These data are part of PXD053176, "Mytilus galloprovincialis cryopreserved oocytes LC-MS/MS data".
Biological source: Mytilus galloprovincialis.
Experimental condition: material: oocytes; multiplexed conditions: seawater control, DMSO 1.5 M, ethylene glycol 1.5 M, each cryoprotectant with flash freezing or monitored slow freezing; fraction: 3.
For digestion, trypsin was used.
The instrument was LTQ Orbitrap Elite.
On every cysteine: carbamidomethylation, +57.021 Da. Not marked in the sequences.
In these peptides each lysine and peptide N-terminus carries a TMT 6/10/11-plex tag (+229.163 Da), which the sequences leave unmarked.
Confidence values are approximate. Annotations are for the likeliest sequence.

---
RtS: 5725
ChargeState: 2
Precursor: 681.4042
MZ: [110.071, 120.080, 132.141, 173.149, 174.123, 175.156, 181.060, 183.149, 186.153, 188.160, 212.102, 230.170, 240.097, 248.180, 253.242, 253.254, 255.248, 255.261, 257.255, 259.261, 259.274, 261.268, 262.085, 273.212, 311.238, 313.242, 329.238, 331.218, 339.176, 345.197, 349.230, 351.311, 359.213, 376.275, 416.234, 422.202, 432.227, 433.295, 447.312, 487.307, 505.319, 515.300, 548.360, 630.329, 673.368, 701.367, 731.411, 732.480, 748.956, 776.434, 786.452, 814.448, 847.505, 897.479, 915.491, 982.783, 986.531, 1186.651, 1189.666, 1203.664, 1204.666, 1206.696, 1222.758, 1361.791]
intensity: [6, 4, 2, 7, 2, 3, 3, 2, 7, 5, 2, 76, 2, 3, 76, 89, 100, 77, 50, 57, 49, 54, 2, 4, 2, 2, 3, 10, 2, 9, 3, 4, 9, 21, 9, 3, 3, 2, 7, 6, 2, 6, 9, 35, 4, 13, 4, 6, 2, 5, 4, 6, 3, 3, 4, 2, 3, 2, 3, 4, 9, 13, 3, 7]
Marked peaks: 376.275 = y1, 447.312 = y2, 548.360 = y3, 732.480 = y5, 847.505 = y6, 359.213 = b1, 416.234 = b2, 515.300 = b3, 630.329 = b4, 701.367 = b5, 814.448 = b6, 915.491 = b7, 986.531 = b8, 897.479 = b7-18, 331.218 = a1, 487.307 = a3, 673.368 = a5, 786.452 = a6, 230.170 = intact tag
First choice: EGVDALTAK
Probability correct: 99%
Other possibilities: n/a
Mass error: -2.1 ppm | Matched intensity: 25% | Bonds covered: 8 of 8 | From protein: Calcium 1 voltage-alpha 2 delta subunit (AM593_00659, A0A409V6Q8) | Position in protein: 27-35